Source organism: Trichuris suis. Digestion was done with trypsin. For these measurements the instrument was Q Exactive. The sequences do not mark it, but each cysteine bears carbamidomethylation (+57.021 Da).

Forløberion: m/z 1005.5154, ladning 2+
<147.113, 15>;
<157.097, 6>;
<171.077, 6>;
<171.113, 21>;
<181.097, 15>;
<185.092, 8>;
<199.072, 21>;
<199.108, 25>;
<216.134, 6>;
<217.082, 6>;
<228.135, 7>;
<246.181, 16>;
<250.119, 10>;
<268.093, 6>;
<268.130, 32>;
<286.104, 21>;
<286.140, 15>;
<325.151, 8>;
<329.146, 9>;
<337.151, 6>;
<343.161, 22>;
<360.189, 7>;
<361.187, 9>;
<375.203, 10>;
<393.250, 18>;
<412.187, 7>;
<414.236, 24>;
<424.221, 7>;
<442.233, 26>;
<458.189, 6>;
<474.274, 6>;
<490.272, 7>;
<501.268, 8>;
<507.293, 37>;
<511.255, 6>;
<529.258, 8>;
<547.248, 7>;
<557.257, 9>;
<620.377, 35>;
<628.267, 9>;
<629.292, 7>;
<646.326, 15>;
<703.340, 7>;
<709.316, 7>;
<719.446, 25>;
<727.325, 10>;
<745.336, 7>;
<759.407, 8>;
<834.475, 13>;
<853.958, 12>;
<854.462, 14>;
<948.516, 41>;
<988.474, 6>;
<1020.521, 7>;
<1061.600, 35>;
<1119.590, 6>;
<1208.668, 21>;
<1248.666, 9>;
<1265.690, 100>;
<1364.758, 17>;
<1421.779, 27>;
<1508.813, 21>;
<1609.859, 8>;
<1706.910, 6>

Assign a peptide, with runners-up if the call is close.
  DTSPTSGVGFINDVLNFVK (confident)

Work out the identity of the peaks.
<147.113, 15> y1;
<157.097, 6> internal GV;
<171.077, 6> ?;
<171.113, 21> internal PT-CO;
<181.097, 15> internal PT-H2O;
<185.092, 8> internal SP;
<199.072, 21> b2-H2O;
<199.108, 25> internal PT;
<216.134, 6> ?;
<217.082, 6> b2;
<228.135, 7> internal IN;
<246.181, 16> y2;
<250.119, 10> ?;
<268.093, 6> ?;
<268.130, 32> internal TSP-H2O;
<286.104, 21> b3-H2O;
<286.140, 15> internal TSP;
<325.151, 8> ?;
<329.146, 9> internal NDV;
<337.151, 6> ?;
<343.161, 22> internal IND;
<360.189, 7> ?;
<361.187, 9> internal NFV;
<375.203, 10> internal FIN;
<393.250, 18> y3;
<412.187, 7> ?;
<414.236, 24> ?;
<424.221, 7> ?;
<442.233, 26> internal INDV;
<458.189, 6> ?;
<474.274, 6> internal VLNF;
<490.272, 7> ?;
<501.268, 8> ?;
<507.293, 37> y4;
<511.255, 6> ?;
<529.258, 8> ?;
<547.248, 7> ?;
<557.257, 9> ?;
<620.377, 35> y5;
<628.267, 9> ?;
<629.292, 7> ?;
<646.326, 15> ?;
<703.340, 7> ?;
<709.316, 7> ?;
<719.446, 25> y6;
<727.325, 10> b8-H2O;
<745.336, 7> b8;
<759.407, 8> ?;
<834.475, 13> y7;
<853.958, 12> y16++;
<854.462, 14> y16++ M+1;
<948.516, 41> y8;
<988.474, 6> ?;
<1020.521, 7> ?;
<1061.600, 35> y9;
<1119.590, 6> ?;
<1208.668, 21> y10;
<1248.666, 9> y11-NH3;
<1265.690, 100> y11;
<1364.758, 17> y12;
<1421.779, 27> y13;
<1508.813, 21> y14;
<1609.859, 8> y15;
<1706.910, 6> y16

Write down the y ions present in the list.
y1, y2, y3, y4, y5, y6, y7, y8, y9, y10, y11, y12, y13, y14, y15 and y16.